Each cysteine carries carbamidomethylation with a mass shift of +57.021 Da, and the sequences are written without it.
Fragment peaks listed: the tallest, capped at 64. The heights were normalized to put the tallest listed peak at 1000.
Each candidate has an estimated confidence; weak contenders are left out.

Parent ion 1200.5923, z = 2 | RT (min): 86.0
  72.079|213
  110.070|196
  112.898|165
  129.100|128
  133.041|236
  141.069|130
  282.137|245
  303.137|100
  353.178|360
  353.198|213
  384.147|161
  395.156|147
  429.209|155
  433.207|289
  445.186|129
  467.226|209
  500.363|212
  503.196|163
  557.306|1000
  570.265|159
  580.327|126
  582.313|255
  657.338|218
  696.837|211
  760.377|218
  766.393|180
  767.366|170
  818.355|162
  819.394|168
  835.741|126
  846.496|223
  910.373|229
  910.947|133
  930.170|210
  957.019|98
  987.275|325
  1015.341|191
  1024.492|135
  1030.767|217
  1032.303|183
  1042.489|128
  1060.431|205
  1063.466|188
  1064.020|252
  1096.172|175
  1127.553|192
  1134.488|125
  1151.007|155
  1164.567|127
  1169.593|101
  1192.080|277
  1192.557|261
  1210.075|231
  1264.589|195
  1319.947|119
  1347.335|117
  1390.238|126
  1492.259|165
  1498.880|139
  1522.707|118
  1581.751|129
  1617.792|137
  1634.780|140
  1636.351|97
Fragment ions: {"y5": 557.306, "y7 +FD": 819.394, "y10 +AHH": 1164.567, "y12^2 +VE": 696.837, "y14 +IE": 1634.780, "y15^2 +W": 910.947, "y17^2 +NL": 1024.492, "b4": 353.178, "b5 +N": 467.226, "b7 +LW": 766.393, "b14": 1581.751, "b20^2": 1127.553, "y14-NH3": 1617.792, "p-NH3^2": 1192.080, "imm. V": 72.079, "imm. H": 110.070}
Interpretation: (pyro)-QAVANLWIEVEAHHFDPNAQK
Certainty: very likely
PTMs: cyclisation to pyroglutamate on the N-terminus
Formula: C109H158N30O32
Error: +1.8 ppm
Neutral mass: 2399.170 Da
Residues the ladder does not order: Q1-A4, I8-E9, V10-E11, A12-H14, F15-D16, P17-Q20

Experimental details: Species of origin: Morus alba. Sample details: material: suspension culture cells; extract: total protein, phenol extraction, tryptic digest; time: 72 h. Protease used: trypsin. Recorded with CID fragmentation (instrument: 6550 iFunnel Q-TOF LC/MS).